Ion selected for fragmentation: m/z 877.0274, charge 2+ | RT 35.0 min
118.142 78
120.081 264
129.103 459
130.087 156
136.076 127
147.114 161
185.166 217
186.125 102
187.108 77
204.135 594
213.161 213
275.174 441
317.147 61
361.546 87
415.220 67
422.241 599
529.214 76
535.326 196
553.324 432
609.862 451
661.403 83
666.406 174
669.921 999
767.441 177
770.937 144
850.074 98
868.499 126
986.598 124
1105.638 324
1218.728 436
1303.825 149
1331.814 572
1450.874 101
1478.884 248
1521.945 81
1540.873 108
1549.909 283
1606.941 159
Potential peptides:
* LVSDPVRPIQIIFAGK 99%
Formula: C82H137N21O21; Calculated monoisotopic mass: 1752.0298 Da; Explained intensity: 92%; Bond coverage: 9 of 15; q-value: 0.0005; From protein: Maltodextrin phosphorylase (SAMN02745219_00188, A0A1M6AL29); Precursor neutral mass: 1752.040 Da; Order taken from the database: L1-V2, S3-D4, P5-R7, P8-Q10
Labelled peaks:
mz,ion
669.921,y_12^2
422.241,y_4
204.135,y_2
1331.814,b_12
129.103,y_1-H2O
609.862,b_11^2
275.174,y_3
1218.728,b_11
553.324,b_10^2
1105.638,b_10
1549.909,b_14
120.081,immonium F
1478.884,b_13
185.166,a_2
213.161,b_2
535.326,y_5
767.441,b_7
666.406,b_12^2
147.114,y_1
1606.941,b_15
130.087,y_1-NH3
770.937,y_14^2
868.499,parent-NH3^2
986.598,y_9
1540.873,y_14
186.125,y_2-H2O
1450.874,a_13
661.403,y_12-NH3^2
187.108,y_2-NH3
415.220,b_4

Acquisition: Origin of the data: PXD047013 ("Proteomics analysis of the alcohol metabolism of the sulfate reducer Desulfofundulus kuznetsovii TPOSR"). The material is from Desulfofundulus sp. TPOSR. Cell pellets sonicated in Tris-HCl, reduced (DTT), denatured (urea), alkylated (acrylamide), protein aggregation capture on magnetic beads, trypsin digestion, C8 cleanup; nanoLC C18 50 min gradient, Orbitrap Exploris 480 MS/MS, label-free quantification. The sample: strain: TPOSR (DSM 110707); genome: GCF_011393055.1; material: cells; treatment: methanol (20 mM) as electron donor; time: mid-exponential phase. The protease used was trypsin. Peptides were fragmented with HCD and the spectra were recorded on Orbitrap Exploris 480.